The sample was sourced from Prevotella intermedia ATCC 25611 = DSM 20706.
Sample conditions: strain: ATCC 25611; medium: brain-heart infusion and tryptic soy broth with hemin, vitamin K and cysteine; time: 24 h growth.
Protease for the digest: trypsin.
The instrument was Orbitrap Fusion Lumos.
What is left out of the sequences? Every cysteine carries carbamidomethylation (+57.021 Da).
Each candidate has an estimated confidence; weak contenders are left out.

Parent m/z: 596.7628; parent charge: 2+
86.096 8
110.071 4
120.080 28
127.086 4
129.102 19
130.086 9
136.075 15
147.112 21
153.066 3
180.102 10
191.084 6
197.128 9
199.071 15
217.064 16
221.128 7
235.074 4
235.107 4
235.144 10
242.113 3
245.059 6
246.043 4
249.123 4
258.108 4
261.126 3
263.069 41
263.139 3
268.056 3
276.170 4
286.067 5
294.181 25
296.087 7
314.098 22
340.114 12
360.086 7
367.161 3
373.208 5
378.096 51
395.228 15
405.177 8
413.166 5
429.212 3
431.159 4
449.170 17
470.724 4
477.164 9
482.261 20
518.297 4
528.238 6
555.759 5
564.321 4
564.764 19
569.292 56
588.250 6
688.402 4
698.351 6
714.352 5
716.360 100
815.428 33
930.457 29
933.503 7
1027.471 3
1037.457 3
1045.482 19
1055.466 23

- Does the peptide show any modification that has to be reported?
  Yes, the peptide is modified: oxidation on M1.

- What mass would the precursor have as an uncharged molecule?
  Subtract 1.00728 from the m/z and multiply the result by 2: 1191.511 Da.

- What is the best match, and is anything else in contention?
  M(ox)DDVFSSTFK 99%

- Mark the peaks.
  120.080  immonium F
129.102  y1-H2O
130.086  y1-NH3
147.112  y1
199.071  b2-CH4SO
221.128  int TF-CO
235.074  a2
235.107  int FS
245.059  b2-H2O
249.123  int TF
263.069  b2
276.170  y2-H2O
294.181  y2
314.098  b3-CH4SO
360.086  b3-H2O
378.096  b3
395.228  y3
413.166  b4-CH4SO
449.170  a4
477.164  b4
482.261  y4
564.764  parent-CH4SO^2+
569.292  y5
588.250  parent-NH3^2+
698.351  y6-H2O
716.360  y6
815.428  y7
930.457  y8
1027.471  y9-H2O
1045.482  y9

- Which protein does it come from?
  DKNYY family protein (CTI16_09665, A0AAJ3RH84), residues 157 to 166 (shared; other genes: 3).